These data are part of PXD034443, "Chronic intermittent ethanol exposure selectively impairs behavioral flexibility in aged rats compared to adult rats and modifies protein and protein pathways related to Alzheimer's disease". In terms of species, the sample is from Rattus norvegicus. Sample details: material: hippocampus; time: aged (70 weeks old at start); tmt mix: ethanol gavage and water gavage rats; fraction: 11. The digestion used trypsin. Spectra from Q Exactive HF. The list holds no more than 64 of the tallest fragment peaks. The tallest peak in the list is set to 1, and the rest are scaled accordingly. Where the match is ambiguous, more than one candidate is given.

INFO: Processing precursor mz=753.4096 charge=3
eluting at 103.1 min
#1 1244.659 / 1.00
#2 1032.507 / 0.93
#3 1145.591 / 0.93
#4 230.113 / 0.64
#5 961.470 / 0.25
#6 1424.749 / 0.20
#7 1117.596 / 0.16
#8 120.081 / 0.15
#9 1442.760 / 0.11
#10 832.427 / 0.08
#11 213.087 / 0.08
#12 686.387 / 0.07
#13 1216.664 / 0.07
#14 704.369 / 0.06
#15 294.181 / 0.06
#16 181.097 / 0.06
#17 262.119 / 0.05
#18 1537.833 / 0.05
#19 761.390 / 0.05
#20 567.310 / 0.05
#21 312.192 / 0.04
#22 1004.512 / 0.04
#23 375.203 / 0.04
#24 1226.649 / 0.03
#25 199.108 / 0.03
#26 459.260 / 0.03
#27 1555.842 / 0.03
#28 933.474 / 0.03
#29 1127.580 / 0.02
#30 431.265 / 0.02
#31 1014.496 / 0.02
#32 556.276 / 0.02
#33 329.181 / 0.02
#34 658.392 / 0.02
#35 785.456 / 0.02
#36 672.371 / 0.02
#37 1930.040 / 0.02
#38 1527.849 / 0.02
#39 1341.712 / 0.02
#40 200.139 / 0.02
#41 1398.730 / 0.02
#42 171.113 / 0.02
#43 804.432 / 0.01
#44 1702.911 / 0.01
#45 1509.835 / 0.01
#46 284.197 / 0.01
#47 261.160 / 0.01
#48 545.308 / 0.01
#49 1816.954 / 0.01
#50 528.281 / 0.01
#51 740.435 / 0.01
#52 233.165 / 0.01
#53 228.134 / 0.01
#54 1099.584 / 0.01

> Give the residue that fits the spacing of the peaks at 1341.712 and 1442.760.
The gap comes to 101.048. The residue that fits is threonine (T), residue mass 101.048.

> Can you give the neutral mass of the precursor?
2257.207 Da [(m/z − 1.00728) × 3].

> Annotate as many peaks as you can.
120.081: immonium F, 171.113: int. PT-CO, 181.097: int. PT-H2O, 199.108: int. PT, 200.139: int. NL-CO, 213.087: y2-NH3, 228.134: int. NL, 230.113: y2, 233.165: int. LF-CO, 261.160: int. LF, 262.119: int. FN, 284.197: int. AIV, 294.181: int. PTL-H2O, 312.192: int. PTL, 329.181: y3, 375.203: int. LFN, 459.260: int. PTLF, 567.310: b2, 686.387: int. PTLFNL, 704.369: b3, 761.390: b4, 804.432: a5, 832.427: b5, 933.474: a6, 961.470: b6, 1004.512: a7, 1014.496: b7-H2O, 1032.507: b7, 1117.596: a8, 1127.580: b8-H2O, 1145.591: b8, 1216.664: a9, 1226.649: b9-H2O, 1244.659: b9, 1341.712: b10, 1424.749: b11-H2O, 1442.760: b11, 1527.849: a12, 1537.833: b12-H2O, 1555.842: b12, 1702.911: b13, 1816.954: b14, 1930.040: b15

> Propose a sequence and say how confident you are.
(tmtpro)-FDHGAEAIVPTLFNLVPN (very strong)

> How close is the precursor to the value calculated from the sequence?
By calculation the m/z is 753.4095, which means an error of +0.1 ppm.

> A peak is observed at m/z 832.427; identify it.
That peak, m/z 832.427, is b5: the first 5 residues (FDHGA), charge 1+.

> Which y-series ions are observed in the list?
y2 and y3.

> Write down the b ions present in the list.
b2, b3, b4, b5, b6, b7, b8, b9, b10, b11, b12, b13, b14 and b15.